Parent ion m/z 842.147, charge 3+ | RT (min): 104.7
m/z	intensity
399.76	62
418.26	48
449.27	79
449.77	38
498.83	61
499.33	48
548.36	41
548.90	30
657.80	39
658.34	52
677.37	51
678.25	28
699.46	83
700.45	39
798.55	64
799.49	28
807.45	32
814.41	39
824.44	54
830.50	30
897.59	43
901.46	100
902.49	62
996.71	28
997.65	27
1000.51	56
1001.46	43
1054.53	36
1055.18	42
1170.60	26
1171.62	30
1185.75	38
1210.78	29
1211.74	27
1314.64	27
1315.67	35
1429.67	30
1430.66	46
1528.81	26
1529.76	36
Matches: {"[TMTpro]-IPLAVVVVDGSGLVSHWSTGAR": "confident"}
Modifications: a TMTpro tag on the N-terminus | Elemental formula: C108[13C]7H187N29[15N]2O32 | Monoisotopic mass: 2523.4134 Da | Share of listed intensity explained: 55% | Backbone bonds with an ion: 12 of 21 | Source protein: PAS domain-containing protein (KY5_6797, A0A291QK52) | Position in protein: 20-41 | Organism: Streptomyces formicae | Precursor neutral mass: 2523.419 Da | Stretches of unproven order: P2-A4, G10-S11, G12-L13, W17-R22
Fragment ions:
* 901.46 = y(8)
* 699.46 = b(4)
* 798.55 = b(5)
* 902.49 = y(8) 13C
* 1000.51 = y(9)
* 677.37 = y(6)
* 418.26 = b(1)
* 897.59 = b(6)
* 1001.46 = y(9) 13C
* 700.45 = b(4) 13C
* 657.80 = y(13)^2
* 814.41 = y(7)
* 1054.53 = y(21)^2
* 1429.67 = y(14)
* 1210.78 = b(9)
* 996.71 = b(7)
* 678.25 = y(6) 13C
* 799.49 = b(5) 13C
* 1211.74 = b(9) 13C
* 1314.64 = y(13)
* 1528.81 = y(15)
* 1170.60 = y(11)

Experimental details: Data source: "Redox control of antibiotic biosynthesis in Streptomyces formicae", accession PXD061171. The sample derives from Streptomyces formicae. Protease: trypsin. The instrument was Orbitrap Eclipse, and the fragmentation method was CID. Fragment masses are of low resolution, good to about 0.5 m/z.